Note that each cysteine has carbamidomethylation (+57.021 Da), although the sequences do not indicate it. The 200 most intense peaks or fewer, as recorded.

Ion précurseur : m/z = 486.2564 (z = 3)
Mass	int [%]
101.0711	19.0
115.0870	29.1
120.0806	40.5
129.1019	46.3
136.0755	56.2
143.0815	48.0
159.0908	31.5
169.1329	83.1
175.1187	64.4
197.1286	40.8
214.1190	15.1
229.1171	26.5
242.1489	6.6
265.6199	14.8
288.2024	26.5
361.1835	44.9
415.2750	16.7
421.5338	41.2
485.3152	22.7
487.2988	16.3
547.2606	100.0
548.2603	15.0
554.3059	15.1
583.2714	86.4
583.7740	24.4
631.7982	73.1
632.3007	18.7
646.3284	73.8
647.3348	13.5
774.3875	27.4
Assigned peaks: 175.1187 -> y(1); 361.1835 -> y(3); 547.2606 -> y(4); 646.3284 -> y(5); 774.3875 -> y(6); 143.0815 -> b(2); 214.1190 -> b(3); 265.6199 -> y(4)-NH3^2+; 115.0870 -> a(2); 229.1171 -> internal VE; 242.1489 -> internal QL; 101.0711 -> Q immonium; 159.0908 -> W immonium; 548.2603 -> y(4) M+1; 647.3348 -> y(5) M+1
Match: AAAVEQLQVWGER [99%]
Chemical formula: C64H101N19O20; Mass error: +0.2 ppm; Cleavages seen: 7 of 12; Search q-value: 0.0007; Protein: Signal recognition particle receptor FtsY (ftsY, Q88CR9); Position in protein: 331-343; Precursor neutral mass: 1455.747 Da; Order not shown by the fragments: V4-L7, G11-E12

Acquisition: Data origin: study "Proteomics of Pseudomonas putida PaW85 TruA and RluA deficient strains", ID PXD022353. Organism(s): Pseudomonas putida KT2440. Sample details: strain: PaW85 (KT2440 isogenic); material: whole cells; genotype: wild type; medium: M9 glucose + casamino acids; time: mid-log phase. The proteins underwent trypsin digestion. Note that the instrument was LTQ Orbitrap XL.